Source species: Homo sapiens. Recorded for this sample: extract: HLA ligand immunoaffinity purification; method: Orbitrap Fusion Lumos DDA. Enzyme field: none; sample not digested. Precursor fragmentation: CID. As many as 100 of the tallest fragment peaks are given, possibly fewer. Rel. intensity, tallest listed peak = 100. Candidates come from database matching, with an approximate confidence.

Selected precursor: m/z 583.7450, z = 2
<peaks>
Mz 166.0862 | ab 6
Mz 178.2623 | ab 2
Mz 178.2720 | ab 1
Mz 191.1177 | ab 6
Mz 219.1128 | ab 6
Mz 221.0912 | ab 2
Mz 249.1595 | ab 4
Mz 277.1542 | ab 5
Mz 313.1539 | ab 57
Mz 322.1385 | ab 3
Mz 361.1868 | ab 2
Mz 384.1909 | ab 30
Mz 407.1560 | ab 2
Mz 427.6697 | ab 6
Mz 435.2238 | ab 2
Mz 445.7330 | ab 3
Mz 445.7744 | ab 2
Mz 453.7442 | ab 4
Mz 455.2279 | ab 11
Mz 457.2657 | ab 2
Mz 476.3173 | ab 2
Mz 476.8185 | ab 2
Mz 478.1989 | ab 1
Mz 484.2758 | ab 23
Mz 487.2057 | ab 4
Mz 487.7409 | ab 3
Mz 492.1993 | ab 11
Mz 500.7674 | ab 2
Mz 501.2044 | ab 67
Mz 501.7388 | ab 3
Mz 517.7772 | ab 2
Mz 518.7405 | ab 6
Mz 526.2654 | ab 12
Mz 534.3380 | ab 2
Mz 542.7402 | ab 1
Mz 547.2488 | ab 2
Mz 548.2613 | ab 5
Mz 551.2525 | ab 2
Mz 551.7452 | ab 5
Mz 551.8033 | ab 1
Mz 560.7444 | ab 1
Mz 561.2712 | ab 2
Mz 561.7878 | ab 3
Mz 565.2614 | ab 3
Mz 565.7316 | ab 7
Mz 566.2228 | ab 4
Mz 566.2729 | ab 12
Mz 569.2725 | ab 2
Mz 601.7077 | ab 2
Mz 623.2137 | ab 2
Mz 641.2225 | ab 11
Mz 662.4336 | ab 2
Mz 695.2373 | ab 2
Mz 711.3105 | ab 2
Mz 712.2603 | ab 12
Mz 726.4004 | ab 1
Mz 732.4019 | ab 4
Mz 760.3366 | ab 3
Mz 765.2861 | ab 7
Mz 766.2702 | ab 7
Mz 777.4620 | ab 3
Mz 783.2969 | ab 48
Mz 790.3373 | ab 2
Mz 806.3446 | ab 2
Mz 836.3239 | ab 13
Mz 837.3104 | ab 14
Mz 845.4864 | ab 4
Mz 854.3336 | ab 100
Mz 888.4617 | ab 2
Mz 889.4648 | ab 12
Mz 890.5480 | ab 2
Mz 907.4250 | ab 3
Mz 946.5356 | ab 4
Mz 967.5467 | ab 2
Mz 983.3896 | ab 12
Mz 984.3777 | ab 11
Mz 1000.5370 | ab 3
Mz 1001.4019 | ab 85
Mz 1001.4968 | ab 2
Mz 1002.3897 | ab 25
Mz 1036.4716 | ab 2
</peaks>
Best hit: EYNSM(ox)AAAFF
Confidence: confident
Chemical formula: C53H71N11O17S
Monoisotopic mass: 1165.4750 Da
Precursor mass error: +0.4 ppm
Share of listed intensity explained: 62%
Bond coverage: 6 of 9
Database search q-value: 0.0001
Neutral mass: 1165.475 Da
Order not fixed by the main ion series: E1-N3, S4-M5
Ions assigned:
- 166.0862: y1
- 313.1539: y2
- 384.1909: y3
- 455.2279: y4
- 526.2654: y5
- 760.3366: y7
- 407.1560: b3
- 641.2225: b5
- 712.2603: b6
- 783.2969: b7
- 854.3336: b8
- 1001.4019: b9
- 623.2137: b5-H2O
- 695.2373: b6-NH3
- 765.2861: b7-H2O
- 766.2702: b7-NH3
- 790.3373: b8-CH4SO
- 836.3239: b8-H2O
- 837.3104: b8-NH3
- 983.3896: b9-H2O
- 984.3777: b9-NH3
- 551.7452: parent-CH4SO^2
- 191.1177: internal-AF-CO
- 219.1128: internal-AF
- 361.1868: internal-AAAF